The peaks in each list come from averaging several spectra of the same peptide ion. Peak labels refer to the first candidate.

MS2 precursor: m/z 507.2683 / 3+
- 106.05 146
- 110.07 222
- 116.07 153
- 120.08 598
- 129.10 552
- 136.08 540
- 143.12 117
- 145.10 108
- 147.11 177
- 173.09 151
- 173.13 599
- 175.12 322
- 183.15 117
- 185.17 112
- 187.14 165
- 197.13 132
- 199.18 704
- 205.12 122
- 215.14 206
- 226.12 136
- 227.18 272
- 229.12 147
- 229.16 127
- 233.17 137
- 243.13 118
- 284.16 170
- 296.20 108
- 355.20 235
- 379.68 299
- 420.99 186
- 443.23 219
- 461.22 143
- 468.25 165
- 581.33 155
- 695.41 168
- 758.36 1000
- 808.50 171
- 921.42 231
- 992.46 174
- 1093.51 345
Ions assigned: 175.12: y(1), 758.36: y(6), 379.68: y(6)++, 921.42: y(7), 461.22: y(7)++, 992.46: y(8), 1093.51: y(9), 227.18: b(2), 296.20: b(3)-H2O, 199.18: a(2), 145.10: internal TA-CO, 173.09: internal TA, 187.14: internal IT-CO, 197.13: internal IT-H2O, 215.14: internal IT, 110.07: Imm-H, 136.08: Imm-Y
Top hit: ILSITAYPAHYDR (confidence 99%)
Mods: none | Chemical formula: C70H106N18O20 | Backbone bonds with an ion: 6 of 12

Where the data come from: The biological source of the sample is Escherichia coli. Fragmentation was done with HCD.